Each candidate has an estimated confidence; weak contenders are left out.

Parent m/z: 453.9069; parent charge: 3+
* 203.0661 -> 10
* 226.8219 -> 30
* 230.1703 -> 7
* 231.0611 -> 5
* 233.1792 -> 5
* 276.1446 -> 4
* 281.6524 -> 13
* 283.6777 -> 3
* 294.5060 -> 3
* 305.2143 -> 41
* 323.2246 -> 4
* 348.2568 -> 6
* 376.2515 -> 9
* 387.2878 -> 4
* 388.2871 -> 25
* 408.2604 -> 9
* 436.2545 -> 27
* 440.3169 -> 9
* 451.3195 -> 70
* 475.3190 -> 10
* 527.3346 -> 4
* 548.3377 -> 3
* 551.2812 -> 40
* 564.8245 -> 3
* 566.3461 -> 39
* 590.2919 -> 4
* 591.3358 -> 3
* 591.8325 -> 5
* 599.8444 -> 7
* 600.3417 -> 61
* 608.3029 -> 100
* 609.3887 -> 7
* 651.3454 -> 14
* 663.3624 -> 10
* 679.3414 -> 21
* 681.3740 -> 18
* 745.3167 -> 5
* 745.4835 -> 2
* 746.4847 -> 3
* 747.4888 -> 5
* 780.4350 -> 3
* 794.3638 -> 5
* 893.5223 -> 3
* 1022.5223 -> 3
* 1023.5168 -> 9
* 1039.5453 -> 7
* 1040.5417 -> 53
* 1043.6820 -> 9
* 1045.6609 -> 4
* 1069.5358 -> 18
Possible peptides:
- (tmtpro)-MDGADDK(tmtpro) (prob. 99%)
Modified residues: a TMTpro tag on the N-terminus and a TMTpro tag on K7
Molecular formula: C44[13C]14H96N10[15N]4O20S
Backbone bonds with an ion: 6 of 6
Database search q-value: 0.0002
Species: Bdellovibrio bacteriovorus
Neutral mass: 1358.699 Da
Peak identities: 203.0661 is int DD-CO; 231.0611 is int DD; 283.6777 is y2 2+; 305.2143 is whole tag; 408.2604 is a1; 436.2545 is b1; 451.3195 is y1; 548.3377 is y2-H2O; 551.2812 is b2; 566.3461 is y2; 590.2919 is b3-H2O; 608.3029 is b3; 651.3454 is a4; 663.3624 is y3-H2O; 679.3414 is b4; 681.3740 is y3; 794.3638 is b5

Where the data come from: The sample was taken from Bdellovibrio bacteriovorus HD100. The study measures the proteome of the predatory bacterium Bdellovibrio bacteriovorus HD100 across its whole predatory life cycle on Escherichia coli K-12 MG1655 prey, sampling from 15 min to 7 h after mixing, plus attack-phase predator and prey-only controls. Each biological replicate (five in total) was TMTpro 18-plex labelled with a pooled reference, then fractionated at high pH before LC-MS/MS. Digest: trypsin. Instrument for these spectra: Orbitrap Fusion Lumos.